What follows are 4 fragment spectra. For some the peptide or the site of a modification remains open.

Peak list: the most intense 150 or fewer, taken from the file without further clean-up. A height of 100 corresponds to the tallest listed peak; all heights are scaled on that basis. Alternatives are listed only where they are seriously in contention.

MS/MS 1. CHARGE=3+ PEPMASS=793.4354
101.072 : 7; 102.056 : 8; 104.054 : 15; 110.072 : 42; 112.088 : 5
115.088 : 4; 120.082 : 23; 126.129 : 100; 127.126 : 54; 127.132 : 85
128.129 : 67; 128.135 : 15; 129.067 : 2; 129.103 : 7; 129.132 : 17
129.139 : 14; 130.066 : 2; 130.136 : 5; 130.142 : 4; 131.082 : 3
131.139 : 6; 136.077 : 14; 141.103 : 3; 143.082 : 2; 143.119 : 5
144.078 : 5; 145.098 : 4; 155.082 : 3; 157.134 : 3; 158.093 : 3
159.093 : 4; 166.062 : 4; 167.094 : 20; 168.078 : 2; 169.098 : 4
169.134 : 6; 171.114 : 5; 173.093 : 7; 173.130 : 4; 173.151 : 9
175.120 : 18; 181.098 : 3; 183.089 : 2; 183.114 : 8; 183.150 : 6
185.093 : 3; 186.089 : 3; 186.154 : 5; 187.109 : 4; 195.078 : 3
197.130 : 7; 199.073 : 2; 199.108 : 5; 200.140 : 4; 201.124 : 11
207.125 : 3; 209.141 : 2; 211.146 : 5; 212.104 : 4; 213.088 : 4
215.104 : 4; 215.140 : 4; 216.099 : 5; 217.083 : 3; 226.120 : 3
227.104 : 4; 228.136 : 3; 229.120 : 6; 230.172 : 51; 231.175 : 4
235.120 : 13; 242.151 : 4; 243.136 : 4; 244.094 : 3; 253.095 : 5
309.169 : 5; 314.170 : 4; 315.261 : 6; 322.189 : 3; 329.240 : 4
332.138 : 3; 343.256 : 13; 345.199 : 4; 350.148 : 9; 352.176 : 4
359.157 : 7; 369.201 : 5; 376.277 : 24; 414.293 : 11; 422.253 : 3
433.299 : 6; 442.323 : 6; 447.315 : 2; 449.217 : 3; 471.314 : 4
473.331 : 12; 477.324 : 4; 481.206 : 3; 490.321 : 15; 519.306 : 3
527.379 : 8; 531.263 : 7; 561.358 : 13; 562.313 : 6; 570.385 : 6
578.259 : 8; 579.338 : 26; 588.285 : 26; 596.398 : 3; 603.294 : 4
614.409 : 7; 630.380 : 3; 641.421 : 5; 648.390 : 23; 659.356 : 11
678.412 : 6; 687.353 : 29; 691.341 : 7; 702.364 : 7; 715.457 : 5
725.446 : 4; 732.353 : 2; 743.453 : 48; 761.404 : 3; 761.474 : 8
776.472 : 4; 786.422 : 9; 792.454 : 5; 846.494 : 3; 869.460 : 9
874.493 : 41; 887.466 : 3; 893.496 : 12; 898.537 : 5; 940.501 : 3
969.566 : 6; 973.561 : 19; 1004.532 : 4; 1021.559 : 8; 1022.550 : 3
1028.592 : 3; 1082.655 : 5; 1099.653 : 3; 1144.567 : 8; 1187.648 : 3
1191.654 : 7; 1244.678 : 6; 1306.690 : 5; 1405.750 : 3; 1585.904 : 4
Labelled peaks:
y(1): 175.120
y(2): 369.201
y(4): 579.338
y(5): 678.412
y(7): 893.496
y(8): 1021.559
y(10): 1191.654
y(11): 1306.690
y(12): 1405.750
b(1): 343.256
b(2): 414.293
b(3): 527.379
b(4): 614.409
b(5): 743.453
b(6): 874.493
b(7): 973.561
b(9): 1187.648
b(10): 1244.678
y(1)-NH3: 158.093
y(2)-NH3: 352.176
y(4)-NH3: 562.313
y(8)-NH3: 1004.532
b(4)-H2O: 596.398
b(5)-H2O: 725.446
a(1): 315.261
a(5): 715.457
a(6): 846.494
int VVD: 314.170
Q immonium: 101.072
E immonium: 102.056
M immonium: 104.054
H immonium: 110.072
R-NH3 immonium: 112.088
intact tag: 230.172
tag reporter: 126.129
tag reporter: 127.126
tag reporter: 127.132
tag reporter: 128.129
tag reporter: 128.135
tag reporter: 129.132
tag reporter: 129.139
tag reporter: 130.136
tag reporter: 130.142
tag reporter: 131.139
intact tag M+1: 231.175
Putative peptide: (+229.16)-IALSEMVVDGIQTNVPLH(+57.02)R
Estimated confidence: 0.90
Chemical formula: C101[13C]4H177N28[15N]O31S
Taxon: Cupriavidus necator

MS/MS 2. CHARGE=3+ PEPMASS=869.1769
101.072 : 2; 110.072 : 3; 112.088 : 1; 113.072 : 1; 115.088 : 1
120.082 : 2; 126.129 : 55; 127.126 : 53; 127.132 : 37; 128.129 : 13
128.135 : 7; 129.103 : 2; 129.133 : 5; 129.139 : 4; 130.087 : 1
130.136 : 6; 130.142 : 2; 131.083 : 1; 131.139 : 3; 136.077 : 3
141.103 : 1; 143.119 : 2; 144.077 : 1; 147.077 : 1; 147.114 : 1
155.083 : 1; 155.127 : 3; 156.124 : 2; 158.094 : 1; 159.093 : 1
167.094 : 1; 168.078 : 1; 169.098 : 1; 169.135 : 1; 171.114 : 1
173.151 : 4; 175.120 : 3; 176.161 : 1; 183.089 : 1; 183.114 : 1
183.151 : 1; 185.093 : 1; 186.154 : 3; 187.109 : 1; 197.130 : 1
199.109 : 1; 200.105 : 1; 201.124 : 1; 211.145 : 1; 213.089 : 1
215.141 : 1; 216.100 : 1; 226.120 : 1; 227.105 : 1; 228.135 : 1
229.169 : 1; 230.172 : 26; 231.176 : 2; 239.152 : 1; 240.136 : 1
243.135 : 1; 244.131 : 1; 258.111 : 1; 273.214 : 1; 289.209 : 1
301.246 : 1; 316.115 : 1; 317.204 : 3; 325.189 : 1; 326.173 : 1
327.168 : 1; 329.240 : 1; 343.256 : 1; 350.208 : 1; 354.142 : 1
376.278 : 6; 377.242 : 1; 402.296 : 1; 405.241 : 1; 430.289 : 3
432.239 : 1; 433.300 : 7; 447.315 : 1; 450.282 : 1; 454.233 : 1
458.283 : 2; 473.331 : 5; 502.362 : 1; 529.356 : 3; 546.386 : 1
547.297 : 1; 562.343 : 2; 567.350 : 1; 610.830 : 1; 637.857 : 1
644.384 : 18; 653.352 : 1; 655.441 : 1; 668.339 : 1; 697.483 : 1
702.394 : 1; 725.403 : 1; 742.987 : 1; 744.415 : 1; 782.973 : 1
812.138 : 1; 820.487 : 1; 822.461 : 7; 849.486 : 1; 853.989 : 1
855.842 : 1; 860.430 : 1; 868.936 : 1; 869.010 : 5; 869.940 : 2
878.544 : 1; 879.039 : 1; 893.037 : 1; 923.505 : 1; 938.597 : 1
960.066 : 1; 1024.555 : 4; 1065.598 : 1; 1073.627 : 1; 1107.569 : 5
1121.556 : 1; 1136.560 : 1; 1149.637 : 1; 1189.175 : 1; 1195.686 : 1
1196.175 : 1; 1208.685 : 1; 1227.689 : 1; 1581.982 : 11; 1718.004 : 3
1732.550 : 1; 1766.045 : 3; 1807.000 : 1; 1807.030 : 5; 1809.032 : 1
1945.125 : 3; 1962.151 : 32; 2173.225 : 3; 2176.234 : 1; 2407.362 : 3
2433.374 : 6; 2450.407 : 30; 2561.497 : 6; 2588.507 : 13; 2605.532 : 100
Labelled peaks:
y(1): 376.278
y(2): 433.300
y(3): 562.343
y(4): 725.403
y(5): 822.461
y(6): 923.505
y(7): 1024.555
y(11) 2+: 853.989
y(13): 1962.151
y(15): 2176.234
b(1): 317.204
b(2): 430.289
b(3): 529.356
b(4): 644.384
b(6) 2+: 450.282
b(10): 1581.982
b(15): 2173.225
y(13)-NH3: 1945.125
b(10)-NH3 2+: 782.973
b(12)-H2O: 1766.045
a(1): 289.209
a(2): 402.296
p: 2605.532
R-NH3 immonium: 112.088
Y immonium: 136.077
intact tag: 230.172
tag reporter: 126.129
tag reporter: 127.126
tag reporter: 127.132
tag reporter: 128.129
tag reporter: 128.135
tag reporter: 129.133
tag reporter: 129.139
tag reporter: 130.136
tag reporter: 130.142
tag reporter: 131.139
intact tag M+1: 231.176
Putative peptide: (+229.16)-SLVDVRPIK(+229.16)DTTPYEGK(+229.16)
Estimated confidence: 0.99
Chemical formula: C109[13C]12H200N25[15N]3O34
Taxon: Cupriavidus necator
Termini: one end was not made by the enzyme

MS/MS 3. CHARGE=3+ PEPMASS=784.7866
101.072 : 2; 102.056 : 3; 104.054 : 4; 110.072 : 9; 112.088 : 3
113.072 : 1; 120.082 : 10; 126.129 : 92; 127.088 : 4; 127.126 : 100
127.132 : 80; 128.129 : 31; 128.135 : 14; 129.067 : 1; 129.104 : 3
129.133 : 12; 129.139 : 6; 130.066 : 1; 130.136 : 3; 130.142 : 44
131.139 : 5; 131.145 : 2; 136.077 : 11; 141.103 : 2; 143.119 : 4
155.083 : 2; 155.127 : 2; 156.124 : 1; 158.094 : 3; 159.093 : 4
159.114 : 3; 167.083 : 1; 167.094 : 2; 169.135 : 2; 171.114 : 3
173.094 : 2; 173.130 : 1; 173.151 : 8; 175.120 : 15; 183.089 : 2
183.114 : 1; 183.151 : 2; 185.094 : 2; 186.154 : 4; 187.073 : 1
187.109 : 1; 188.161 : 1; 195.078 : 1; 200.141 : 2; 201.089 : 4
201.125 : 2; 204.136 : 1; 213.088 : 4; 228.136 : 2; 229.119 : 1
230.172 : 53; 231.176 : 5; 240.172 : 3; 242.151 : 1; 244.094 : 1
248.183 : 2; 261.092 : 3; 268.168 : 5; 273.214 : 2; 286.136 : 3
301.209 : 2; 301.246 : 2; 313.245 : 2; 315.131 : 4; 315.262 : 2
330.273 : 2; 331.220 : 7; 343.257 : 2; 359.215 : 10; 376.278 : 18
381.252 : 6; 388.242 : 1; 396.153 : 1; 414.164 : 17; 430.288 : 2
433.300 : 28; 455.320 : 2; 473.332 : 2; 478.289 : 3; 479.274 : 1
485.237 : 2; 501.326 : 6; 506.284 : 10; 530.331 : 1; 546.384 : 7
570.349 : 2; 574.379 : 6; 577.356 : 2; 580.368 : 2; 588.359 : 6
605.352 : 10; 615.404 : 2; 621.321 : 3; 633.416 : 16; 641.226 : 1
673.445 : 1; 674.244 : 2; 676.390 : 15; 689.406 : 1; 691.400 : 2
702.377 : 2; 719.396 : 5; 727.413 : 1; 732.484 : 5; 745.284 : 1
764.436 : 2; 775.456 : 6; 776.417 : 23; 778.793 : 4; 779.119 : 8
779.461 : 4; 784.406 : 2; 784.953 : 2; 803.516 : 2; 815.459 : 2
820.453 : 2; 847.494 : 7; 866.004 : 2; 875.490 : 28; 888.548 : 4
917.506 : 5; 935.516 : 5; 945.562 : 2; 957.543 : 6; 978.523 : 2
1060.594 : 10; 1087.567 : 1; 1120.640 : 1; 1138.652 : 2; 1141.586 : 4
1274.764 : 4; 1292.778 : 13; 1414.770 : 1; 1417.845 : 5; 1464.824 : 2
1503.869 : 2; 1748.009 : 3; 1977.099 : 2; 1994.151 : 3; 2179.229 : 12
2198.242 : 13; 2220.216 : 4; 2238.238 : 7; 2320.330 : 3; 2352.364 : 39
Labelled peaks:
y(1): 376.278
y(2): 433.300
y(3): 580.368
y(6): 935.516
y(7): 1292.778
y(9): 1464.824
y(12): 1748.009
y(14): 1994.151
b(1): 359.215
b(2): 506.284
b(3): 605.352
b(4): 676.390
b(5): 775.456
b(6): 888.548
b(7): 945.562
b(8): 1060.594
b(9): 1417.845
b(14): 1977.099
y(4)-NH3: 691.400
y(12)-NH3 2+: 866.004
a(1): 331.220
a(2): 478.289
a(3): 577.356
p-H2O 3+: 778.793
p-NH3 3+: 779.119
p: 2352.364
Q immonium: 101.072
E immonium: 102.056
F immonium: 120.082
intact tag: 230.172
tag reporter: 126.129
tag reporter: 127.126
tag reporter: 127.132
tag reporter: 128.129
tag reporter: 128.135
tag reporter: 129.133
tag reporter: 129.139
tag reporter: 130.136
tag reporter: 130.142
tag reporter: 131.139
tag reporter: 131.145
intact tag M+1: 231.176
p-NH3 3+ M+1: 779.461
Putative peptide: (+229.16)-EFVAVLGDK(+229.16)P(+15.99)NQFGK(+229.16)
Estimated confidence: 0.70

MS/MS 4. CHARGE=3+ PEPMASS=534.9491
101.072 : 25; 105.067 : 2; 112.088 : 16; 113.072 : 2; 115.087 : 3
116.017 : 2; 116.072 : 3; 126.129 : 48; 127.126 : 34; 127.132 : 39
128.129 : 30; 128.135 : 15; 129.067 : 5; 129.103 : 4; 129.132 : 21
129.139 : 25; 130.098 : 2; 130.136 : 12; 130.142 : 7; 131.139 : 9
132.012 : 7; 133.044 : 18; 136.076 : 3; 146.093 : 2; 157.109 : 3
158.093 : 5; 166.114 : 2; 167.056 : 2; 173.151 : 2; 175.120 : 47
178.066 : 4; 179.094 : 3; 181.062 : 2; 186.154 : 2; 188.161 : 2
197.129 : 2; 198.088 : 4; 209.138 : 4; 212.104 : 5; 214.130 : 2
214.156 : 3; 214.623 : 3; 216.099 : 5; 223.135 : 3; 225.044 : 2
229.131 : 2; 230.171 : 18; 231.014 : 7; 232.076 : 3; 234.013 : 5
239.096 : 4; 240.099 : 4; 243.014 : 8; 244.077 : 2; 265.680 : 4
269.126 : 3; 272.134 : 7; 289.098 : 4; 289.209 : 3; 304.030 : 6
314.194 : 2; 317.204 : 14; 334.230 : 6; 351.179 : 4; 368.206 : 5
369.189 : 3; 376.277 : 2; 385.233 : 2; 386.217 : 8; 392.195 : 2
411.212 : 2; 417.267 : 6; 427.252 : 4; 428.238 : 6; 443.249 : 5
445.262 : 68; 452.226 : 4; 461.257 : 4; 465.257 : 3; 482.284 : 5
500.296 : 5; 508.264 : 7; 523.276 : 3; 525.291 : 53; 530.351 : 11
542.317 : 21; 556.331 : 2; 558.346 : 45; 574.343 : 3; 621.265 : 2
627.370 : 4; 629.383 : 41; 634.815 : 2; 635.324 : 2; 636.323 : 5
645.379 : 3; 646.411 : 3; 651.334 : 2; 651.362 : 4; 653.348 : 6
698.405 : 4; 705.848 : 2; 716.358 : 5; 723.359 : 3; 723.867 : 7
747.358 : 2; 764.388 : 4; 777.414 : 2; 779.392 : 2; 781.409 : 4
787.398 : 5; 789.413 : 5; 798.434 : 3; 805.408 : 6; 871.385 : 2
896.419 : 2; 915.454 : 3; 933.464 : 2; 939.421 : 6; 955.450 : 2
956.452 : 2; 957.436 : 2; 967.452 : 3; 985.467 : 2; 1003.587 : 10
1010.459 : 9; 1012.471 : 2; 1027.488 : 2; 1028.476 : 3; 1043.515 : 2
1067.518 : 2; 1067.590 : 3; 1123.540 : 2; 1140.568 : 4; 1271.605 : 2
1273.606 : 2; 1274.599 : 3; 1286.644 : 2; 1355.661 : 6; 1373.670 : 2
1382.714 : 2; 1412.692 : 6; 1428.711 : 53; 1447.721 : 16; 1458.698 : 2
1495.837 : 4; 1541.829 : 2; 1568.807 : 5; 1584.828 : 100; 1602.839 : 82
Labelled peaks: nothing assigned
Putative peptide: not identified

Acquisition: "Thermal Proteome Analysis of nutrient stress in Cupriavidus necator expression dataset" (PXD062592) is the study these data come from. The sample comes from Cupriavidus necator H16. The sample was digested using trypsin. The instrument used was Q Exactive. Fragments with a clear isotope pattern were recalculated as singly charged ions.